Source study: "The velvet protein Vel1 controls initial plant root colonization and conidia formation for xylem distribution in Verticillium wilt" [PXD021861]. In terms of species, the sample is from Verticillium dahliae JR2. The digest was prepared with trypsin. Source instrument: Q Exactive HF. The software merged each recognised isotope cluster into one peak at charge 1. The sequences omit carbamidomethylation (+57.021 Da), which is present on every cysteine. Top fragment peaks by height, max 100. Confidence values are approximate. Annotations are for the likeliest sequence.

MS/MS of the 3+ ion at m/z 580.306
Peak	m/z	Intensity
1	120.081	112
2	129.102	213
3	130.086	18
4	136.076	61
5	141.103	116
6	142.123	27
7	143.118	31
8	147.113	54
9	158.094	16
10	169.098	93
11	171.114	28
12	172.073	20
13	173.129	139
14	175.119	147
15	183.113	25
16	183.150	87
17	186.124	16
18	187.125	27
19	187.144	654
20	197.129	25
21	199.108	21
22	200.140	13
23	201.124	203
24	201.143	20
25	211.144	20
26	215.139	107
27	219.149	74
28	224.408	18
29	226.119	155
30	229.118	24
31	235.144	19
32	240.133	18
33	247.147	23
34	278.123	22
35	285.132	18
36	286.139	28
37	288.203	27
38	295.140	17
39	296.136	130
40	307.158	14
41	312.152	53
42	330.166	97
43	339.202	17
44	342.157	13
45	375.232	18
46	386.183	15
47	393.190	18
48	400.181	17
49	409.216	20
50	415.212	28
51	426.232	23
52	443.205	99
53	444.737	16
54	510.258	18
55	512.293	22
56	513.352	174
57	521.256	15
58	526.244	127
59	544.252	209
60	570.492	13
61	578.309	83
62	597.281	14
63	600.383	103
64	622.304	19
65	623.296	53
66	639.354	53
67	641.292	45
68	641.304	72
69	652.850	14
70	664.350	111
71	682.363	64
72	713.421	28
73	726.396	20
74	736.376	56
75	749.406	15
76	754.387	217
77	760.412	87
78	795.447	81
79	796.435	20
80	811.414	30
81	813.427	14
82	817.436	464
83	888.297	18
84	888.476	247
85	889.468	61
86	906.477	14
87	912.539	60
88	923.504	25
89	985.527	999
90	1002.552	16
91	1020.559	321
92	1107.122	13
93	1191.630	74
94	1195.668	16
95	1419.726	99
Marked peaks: imm F 120.081 | PA-CO internal 141.103 | y1-NH3 158.094 | PA internal 169.098 | TP-CO internal 171.114 | y1 175.119 | PI-CO internal 183.150 | TP internal 199.108 | y3-NH3++ 200.140 | PI internal 211.144 | PAG internal 226.119 | b3-H2O 278.123 | b3 296.136 | b6-H2O++ 312.152 | IPAG internal 339.202 | GHF internal 342.157 | HFT internal 386.183 | a4 415.212 | b4 443.205 | y8++ 444.737 | y4 513.352 | b5-H2O 526.244 | b5 544.252 | y5 600.383 | b6-H2O 623.296 | b6 641.304 | a7 726.396 | b7-H2O 736.376 | b7 754.387 | y6 760.412 | y7 817.436 | y8 888.476 | y9 985.527 | y11 1195.668
Suggested sequence: TGHFTPIPAGCSPLKR
ID confidence: 0.99
Modifications: only the fixed ones
Monoisotopic mass: 1737.8985 Da
Explained intensity: 54%
Backbone bonds with an ion: 11 of 15
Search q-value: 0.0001